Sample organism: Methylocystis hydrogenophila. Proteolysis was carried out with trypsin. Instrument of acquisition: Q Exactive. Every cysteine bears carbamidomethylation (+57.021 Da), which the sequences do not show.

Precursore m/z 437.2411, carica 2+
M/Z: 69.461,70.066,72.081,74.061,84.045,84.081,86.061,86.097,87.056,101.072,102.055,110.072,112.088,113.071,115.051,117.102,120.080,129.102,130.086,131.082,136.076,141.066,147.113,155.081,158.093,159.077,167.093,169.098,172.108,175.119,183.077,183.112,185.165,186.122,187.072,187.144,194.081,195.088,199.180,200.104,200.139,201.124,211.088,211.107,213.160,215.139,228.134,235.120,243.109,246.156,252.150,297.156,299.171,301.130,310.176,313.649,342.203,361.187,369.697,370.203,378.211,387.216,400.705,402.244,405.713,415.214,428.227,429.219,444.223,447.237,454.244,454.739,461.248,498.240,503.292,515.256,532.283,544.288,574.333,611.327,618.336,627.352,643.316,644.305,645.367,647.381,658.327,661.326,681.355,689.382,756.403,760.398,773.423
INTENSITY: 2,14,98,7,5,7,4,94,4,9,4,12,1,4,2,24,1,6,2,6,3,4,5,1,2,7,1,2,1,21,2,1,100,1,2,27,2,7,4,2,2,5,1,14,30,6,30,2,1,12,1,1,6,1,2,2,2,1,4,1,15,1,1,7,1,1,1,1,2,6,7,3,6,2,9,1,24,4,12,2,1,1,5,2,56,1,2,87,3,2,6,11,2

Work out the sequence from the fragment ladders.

With a charge of 2+, the precursor at m/z 437.2411 amounts to 872.468 Da as a neutral molecule.

y series, read from the C-terminus, starting from water plus a proton (19.018):
y1 175.119: +156.101 = R
y2 246.156: +71.037 = A
y4 461.248: +215.092 = perhaps N + T, or Q + S (order unknown)
y5 532.283: +71.035 = A
y6 661.326: +129.043 = E
y7 760.398: +99.072 = V
Final y -> MH+: 113.08 = L/I

Beginning at a proton (1.007), read the b ions from the N-terminus:
b2 213.160: +212.153 = perhaps L/I + V (order unknown)
b3 342.203: +129.043 = E

From these steps alone: LVEA{215.092}AR. Mass does not tell L from I, so L stands for either.

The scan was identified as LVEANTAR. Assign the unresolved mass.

The gap of 215.092 is NT, calculated 215.091.
The whole peptide comes to 872.472 Da, against 872.468 measured.

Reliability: near certain, 99%
Fragment ions: 175.12 y1, 246.16 y2, 461.25 y4, 532.28 y5, 661.33 y6, 760.40 y7, 213.16 b2, 342.20 b3, 158.09 y1-NH3, 444.22 y4-NH3, 515.26 y5-NH3, 643.32 y6-H2O, 644.31 y6-NH3, 681.36 b7-H2O, 185.17 a2, 72.08 immonium V, 74.06 immonium T, 84.05 immonium E-H2O, 86.10 immonium L/I, 87.06 immonium N, 102.06 immonium E, 112.09 immonium R-NH3